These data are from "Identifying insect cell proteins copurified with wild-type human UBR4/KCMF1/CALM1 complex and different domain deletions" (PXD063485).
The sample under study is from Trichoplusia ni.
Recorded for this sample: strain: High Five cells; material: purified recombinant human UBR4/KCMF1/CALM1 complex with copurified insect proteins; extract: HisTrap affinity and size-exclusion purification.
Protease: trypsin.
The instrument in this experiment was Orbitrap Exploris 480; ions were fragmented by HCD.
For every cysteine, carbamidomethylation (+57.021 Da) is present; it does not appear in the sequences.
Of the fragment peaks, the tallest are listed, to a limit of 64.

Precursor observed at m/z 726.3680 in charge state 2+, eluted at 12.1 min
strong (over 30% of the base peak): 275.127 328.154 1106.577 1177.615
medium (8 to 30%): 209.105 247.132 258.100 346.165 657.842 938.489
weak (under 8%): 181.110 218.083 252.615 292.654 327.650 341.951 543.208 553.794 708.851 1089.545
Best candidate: HHAPAPAHSNVSAR (90%)
Monoisotopic mass: 1450.7178 Da
Cleavages seen: 4 of 13
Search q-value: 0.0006
Order taken from the database: P4-A5, P6-R14
Fragment annotation:
- y11, 1106.577
- y12, 1177.615
- b2, 275.127
- b3-H2O, 328.154
- b3, 346.165
- y13^2+, 657.842
- int(HA), 209.105
- y9, 938.489
- a2, 247.132
- y11^2+, 553.794
- int(HA-CO), 181.110
- y11-NH3, 1089.545